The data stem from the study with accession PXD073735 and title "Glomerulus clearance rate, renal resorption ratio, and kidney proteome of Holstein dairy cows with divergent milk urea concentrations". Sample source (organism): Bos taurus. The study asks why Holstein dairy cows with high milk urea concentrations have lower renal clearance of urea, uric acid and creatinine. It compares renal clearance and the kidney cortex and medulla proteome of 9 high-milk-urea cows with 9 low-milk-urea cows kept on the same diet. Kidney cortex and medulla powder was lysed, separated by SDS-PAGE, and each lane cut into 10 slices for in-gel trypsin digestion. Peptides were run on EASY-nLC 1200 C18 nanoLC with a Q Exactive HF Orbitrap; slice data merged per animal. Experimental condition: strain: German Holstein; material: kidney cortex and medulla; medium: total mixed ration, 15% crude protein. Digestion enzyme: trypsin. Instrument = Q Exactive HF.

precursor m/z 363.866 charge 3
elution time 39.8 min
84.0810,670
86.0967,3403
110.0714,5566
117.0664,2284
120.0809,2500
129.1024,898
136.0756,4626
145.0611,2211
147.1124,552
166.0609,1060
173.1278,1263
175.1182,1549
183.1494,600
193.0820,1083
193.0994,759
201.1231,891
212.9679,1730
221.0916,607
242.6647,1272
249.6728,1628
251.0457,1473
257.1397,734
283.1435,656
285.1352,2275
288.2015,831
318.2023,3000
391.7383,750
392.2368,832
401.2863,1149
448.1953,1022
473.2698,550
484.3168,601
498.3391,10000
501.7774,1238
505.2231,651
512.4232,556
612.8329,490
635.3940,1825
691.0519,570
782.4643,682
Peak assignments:
- immonium L/I, 86.0967
- immonium H, 110.0714
- a2, 117.0664
- immonium F, 120.0809
- immonium Y, 136.0756
- b2, 145.0611
- y1, 175.1182
- int GY, 221.0916
- y4++, 249.6728
- int FH-CO, 257.1397
- int FH, 285.1352
- y2, 288.2015
- y5++, 318.2023
- y6++, 391.7383
- y3, 401.2863
- int YFH, 448.1953
- y7++, 473.2698
- y4, 498.3391
- y8++, 501.7774
- y5, 635.3940
- y6, 782.4643
First choice: SGYFHPLLR (confidence 99%)
PTMs: none; Formula: C52H76N14O12; Monoisotopic mass: 1088.5767 Da; Share of listed intensity explained: 74%; Backbone bonds with an ion: 8 of 8; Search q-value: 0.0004; Species: Bos taurus; Specificity: one end was not made by the enzyme; Residues the ladder does not order: none